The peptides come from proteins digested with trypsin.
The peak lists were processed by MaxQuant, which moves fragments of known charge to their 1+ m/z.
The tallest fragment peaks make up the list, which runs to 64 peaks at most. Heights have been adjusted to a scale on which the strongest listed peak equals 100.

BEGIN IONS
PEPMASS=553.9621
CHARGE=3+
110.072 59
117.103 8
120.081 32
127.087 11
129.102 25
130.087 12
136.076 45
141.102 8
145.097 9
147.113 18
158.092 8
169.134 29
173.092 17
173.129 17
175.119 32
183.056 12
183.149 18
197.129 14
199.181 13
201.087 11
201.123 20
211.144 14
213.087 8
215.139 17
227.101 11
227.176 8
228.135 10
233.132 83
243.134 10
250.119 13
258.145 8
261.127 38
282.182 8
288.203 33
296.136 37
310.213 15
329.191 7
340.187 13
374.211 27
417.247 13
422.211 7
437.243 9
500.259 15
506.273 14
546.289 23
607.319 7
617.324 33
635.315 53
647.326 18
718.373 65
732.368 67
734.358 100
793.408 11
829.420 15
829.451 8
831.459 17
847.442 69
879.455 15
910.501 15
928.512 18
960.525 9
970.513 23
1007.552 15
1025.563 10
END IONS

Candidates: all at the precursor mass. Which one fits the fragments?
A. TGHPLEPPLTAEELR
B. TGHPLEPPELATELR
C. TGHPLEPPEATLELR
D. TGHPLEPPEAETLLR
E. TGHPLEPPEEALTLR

A, namely TGHPLEPPLTAEELR.

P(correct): 0.99
Ion assignments: 110.072: imm(H) | 158.092: y1-NH3 | 175.119: y1 | 288.203: y2 | 296.136: b3 | 340.187: int PLE | 417.247: y3 | 437.243: int PLEP | 506.273: b5 | 546.289: y4 | 607.319: a6 | 617.324: y5 | 635.315: b6 | 718.373: y6 | 732.368: b7 | 829.420: b8 | 831.459: y7 | 910.501: y8-H2O | 928.512: y8 | 1007.552: y9-H2O | 1025.563: y9